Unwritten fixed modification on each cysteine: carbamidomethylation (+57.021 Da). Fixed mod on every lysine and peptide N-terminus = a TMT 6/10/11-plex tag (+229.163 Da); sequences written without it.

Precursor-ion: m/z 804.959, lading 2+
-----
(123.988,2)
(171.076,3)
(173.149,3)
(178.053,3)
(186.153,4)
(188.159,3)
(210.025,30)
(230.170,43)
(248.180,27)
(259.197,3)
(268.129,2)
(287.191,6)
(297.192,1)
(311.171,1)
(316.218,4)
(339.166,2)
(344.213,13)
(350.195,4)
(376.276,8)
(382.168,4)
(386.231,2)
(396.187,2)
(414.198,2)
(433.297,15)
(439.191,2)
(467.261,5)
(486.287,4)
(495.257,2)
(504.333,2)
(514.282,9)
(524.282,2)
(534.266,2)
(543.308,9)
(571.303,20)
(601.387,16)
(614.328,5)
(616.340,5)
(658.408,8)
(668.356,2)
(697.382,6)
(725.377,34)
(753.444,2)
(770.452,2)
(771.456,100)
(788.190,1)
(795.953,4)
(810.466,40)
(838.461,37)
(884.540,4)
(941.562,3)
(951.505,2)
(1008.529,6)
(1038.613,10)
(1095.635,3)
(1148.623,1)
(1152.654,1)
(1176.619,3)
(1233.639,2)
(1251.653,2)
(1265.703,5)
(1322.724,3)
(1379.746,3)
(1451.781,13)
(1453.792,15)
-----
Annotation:
int. GP(+15.99): 171.076
intact tag: 230.170
a1: 259.197
int. P(+15.99)GP: 268.129
b1: 287.191
a2: 316.218
int. P(+15.99)GPA: 339.166
b2: 344.213
y1: 376.276
int. P(+15.99)GPAG: 396.187
y2: 433.297
a4: 486.287
int. P(+15.99)GGPGL: 495.257
y3: 504.333
b4: 514.282
a5: 543.308
b5: 571.303
y4: 601.387
y5: 658.408
b6: 668.356
a7: 697.382
b7: 725.377
y6: 771.456
prec-H2O++: 795.953
a8: 810.466
b8: 838.461
y7: 884.540
y8: 941.562
b9: 951.505
b10: 1008.529
y9: 1038.613
y10: 1095.635
a12: 1148.623
y11: 1152.654
b12: 1176.619
b13: 1233.639
y12: 1265.703
y13: 1322.724
Candidates, best first:
  GGP(+15.99)GGPGLP(+15.99)GPAGK (good, 90%)
Molecular formula: C65[13C]8H119N17[15N]2O21
Neutral mass: 1607.903 Da

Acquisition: The analysed material came from Mus musculus. The sample: strain: C57BL/6J; genotype: wild type. The enzyme used for digestion was trypsin. Data acquired on Orbitrap Fusion Lumos.